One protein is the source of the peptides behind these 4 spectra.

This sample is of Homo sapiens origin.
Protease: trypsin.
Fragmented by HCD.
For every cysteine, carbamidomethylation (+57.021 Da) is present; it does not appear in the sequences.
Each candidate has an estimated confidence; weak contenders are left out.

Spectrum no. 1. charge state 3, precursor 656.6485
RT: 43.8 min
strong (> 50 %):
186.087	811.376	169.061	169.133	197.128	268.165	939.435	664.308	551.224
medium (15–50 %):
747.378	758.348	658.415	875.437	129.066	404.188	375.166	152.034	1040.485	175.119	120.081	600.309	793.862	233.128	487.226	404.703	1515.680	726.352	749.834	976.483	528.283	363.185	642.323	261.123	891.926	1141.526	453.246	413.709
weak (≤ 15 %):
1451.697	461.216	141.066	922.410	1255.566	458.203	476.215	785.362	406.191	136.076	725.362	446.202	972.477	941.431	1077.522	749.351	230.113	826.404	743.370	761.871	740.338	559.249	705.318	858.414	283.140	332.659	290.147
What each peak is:
- 175.12: y(1)+ +R
- 290.15: y(2)+ +D
- 404.19: y(3)+ +N
- 551.22: y(4)+ +M[+15.9949]
- 664.31: y(5)+ +L
- 332.66: y(5)++
- 811.38: y(6)+ +F
- 406.19: y(6)++
- 939.44: y(7)+ +Q
- 1040.49: y(8)+ +T
- 1141.53: y(9)+ +T
- 1255.57: y(10)+ +N
- 1515.68: y(12)+ +PY
- 758.35: y(12)++
- 793.86: y(13)++ +A
- 891.93: y(15)++ +PV
- 186.09: b(2)+ +GQ
- 283.14: b(3)+ +P
- 453.25: b(5)+ +VA
- 487.23: y(4)-CH4SO+
- 600.31: y(5)-CH4SO+
- 747.38: y(6)-CH4SO+
- 875.44: y(7)-CH4SO+
- 922.41: y(7)-NH3+
- 461.22: y(7)-H2O++
- 976.48: y(8)-CH4SO+
- 1451.70: y(12)-CH4SO+
- 726.35: y(12)-CH4SO++
- 749.35: y(12)-H2O++
- 749.83: y(12)-NH3++
- 761.87: y(13)-CH4SO++
- 785.36: y(13)-NH3++
- 169.06: b(2)-NH3+
- 169.13: int PV-CO
- 197.13: int PV
- 230.11: int TQ
- 233.13: int PY-CO
- 261.12: int PY
- 268.17: int PVA
- 375.17: int PYN
- 446.20: int APYN
- 476.22: int PYNT
- 528.28: int PVAPY
- 642.32: int PVAPYN
- 705.32: int PYNTTQ
- 120.08: immonium F
- 136.08: immonium Y
Match: GQPVAPYNTTQFLM[+15.9949]NDR
Estimated probability: 0.99

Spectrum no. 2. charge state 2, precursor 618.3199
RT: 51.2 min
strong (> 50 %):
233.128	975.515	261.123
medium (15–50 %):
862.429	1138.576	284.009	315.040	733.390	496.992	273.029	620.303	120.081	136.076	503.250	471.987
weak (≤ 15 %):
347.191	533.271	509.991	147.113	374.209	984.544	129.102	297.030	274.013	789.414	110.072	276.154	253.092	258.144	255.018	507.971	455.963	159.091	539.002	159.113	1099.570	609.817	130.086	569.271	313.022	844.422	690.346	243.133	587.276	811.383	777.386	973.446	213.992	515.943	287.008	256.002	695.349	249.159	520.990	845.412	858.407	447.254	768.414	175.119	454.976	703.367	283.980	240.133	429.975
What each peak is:
- 147.11: y(1)+ +K
- 276.15: y(2)+ +E
- 347.19: y(3)+ +A
- 533.27: y(4)+ +W
- 620.30: y(5)+ +S
- 733.39: y(6)+ +L
- 862.43: y(7)+ +E
- 975.52: y(8)+ +L
- 1138.58: y(9)+ +Y
- 261.12: b(2)+ +PY
- 374.21: b(3)+ +L
- 503.25: b(4)+ +E
- 703.37: b(6)+ +LS
- 129.10: y(1)-H2O+
- 130.09: y(1)-NH3+
- 258.14: y(2)-H2O+
- 844.42: y(7)-H2O+
- 845.41: y(7)-NH3+
- 233.13: a(2)+
- 243.13: int LE
- 136.08: immonium Y
- 159.09: immonium W
Match: PYLELSWAEK
Estimated probability: 0.99

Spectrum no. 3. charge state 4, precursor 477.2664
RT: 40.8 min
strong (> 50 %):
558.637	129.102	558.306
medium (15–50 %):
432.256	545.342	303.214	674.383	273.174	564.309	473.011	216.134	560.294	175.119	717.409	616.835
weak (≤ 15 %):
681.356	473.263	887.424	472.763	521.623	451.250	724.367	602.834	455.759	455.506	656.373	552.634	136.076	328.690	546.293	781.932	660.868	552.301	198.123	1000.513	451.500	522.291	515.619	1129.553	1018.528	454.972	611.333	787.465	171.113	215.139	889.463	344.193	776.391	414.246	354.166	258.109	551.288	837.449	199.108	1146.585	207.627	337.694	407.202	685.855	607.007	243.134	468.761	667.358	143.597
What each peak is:
- 175.12: y(1)+ +R
- 303.21: y(2)+ +K
- 432.26: y(3)+ +E
- 545.34: y(4)+ +L
- 273.17: y(4)++
- 674.38: y(5)+ +E
- 337.69: y(5)++
- 787.47: y(6)+ +L
- 611.33: y(9)++ +RDY
- 660.87: y(10)++ +V
- 717.41: y(11)++ +L
- 781.93: y(12)++ +E
- 521.62: y(12)+++
- 564.31: y(13)+++ +Q
- 607.01: y(14)+++ +K
- 455.51: y(14)++++
- 216.13: b(2)+ +SK
- 344.19: b(3)+ +Q
- 560.29: b(9)++
- 616.84: b(10)++ +L
- 681.36: b(11)++ +E
- 143.60: y(2)-NH3++
- 414.25: y(3)-H2O+
- 207.63: y(3)-H2O++
- 656.37: y(5)-H2O+
- 328.69: y(5)-H2O++
- 837.45: y(13)-NH3++
- 198.12: b(2)-H2O+
- 199.11: b(2)-NH3+
- 551.29: b(9)-H2O++
- 472.76: parent-H2O++++
- 473.01: parent-NH3++++
- 215.14: int EL-CO
- 243.13: int EL
- 258.11: int QE
- 136.08: immonium Y
- 455.76: y(14)++++ isotope
- 473.26: parent-NH3++++ isotope
Match: SKQELVRDYLELEKR
Estimated probability: 0.99

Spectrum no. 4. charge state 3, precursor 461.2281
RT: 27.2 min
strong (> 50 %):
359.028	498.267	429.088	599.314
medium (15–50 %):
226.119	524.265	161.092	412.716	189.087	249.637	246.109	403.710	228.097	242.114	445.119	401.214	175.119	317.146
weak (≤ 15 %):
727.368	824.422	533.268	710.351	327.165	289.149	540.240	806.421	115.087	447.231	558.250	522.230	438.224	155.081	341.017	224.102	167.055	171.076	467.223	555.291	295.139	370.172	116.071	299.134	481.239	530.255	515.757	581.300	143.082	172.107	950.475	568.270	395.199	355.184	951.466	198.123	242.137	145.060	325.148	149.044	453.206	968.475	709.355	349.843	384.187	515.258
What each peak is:
- 175.12: y(1)+ +R
- 401.21: y(3)+ +PE
- 498.27: y(4)+ +P
- 249.64: y(4)++
- 599.31: y(5)+ +T
- 727.37: y(6)+ +Q
- 824.42: y(7)+ +P
- 412.72: y(7)++
- 968.48: y(9)+ +GS
- 533.27: y(10)++ +P
- 189.09: b(2)+ +TS
- 246.11: b(3)+ +G
- 317.15: b(4)+ +A
- 558.25: b(7)+ +PGS
- 384.19: y(3)-NH3+
- 481.24: y(4)-NH3+
- 581.30: y(5)-H2O+
- 709.36: y(6)-H2O+
- 710.35: y(6)-NH3+
- 355.18: y(6)-H2O++
- 806.42: y(7)-H2O+
- 403.71: y(7)-H2O++
- 447.23: y(8)-H2O++
- 950.48: y(9)-H2O+
- 524.27: y(10)-H2O++
- 171.08: b(2)-H2O+
- 228.10: b(3)-H2O+
- 299.13: b(4)-H2O+
- 453.21: b(6)-H2O+
- 540.24: b(7)-H2O+
- 161.09: a(2)+
- 289.15: a(4)+
- 530.26: a(7)+
- 145.06: int SG
- 155.08: int PG
- 198.12: int PQ-CO
- 224.10: int PGS-H2O
- 226.12: int PQ
- 242.11: int PGS
- 327.17: int PQT
- 370.17: int GSPQ
- 467.22: int PGSPQ
- 568.27: int PGSPQT
Match: TSGAPGSPQTPPER
Estimated probability: 0.99

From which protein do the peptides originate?
Protein HEXIM2 (HEXIM2, Q96MH2).

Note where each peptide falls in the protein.
TSGAPGSPQTPPER (23-36), PYLELSWAEK (104-113), GQPVAPYNTTQFLMNDR (135-151), SKQELVRDYLELEKR (209-223).

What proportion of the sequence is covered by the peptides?
56 of 286 amino acid residues (20%).